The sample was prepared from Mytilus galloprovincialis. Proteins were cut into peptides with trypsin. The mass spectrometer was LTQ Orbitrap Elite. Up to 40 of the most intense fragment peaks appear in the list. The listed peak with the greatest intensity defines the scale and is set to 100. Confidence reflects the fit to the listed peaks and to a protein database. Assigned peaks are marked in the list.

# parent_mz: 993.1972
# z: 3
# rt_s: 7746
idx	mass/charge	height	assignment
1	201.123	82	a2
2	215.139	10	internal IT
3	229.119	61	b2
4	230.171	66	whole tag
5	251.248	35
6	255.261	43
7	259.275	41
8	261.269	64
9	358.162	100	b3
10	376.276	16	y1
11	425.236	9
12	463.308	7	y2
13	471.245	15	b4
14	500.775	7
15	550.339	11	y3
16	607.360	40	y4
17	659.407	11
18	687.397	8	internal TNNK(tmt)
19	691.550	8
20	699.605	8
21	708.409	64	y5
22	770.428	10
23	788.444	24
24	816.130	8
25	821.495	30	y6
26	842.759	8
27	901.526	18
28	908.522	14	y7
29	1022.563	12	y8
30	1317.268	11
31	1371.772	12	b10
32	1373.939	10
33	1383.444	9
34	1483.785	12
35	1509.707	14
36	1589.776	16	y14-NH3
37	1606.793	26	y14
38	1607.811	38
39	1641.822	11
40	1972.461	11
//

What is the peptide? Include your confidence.
DLEIITTNNK(tmt)PGEEATNSLTGSSK(tmt) - almost certain

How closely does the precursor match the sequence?
The calculated m/z is 993.1958, so the error is +1.4 ppm.

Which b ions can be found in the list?
b2, b3, b4 and b10.

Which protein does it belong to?
Uncharacterized protein (MGAL_10B030373, A0A8B6DR16), residues 1076 to 1099.

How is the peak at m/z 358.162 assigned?
The ion observed at m/z 358.162 is b3. It represents the first 3 residues (DLE), charge 1+.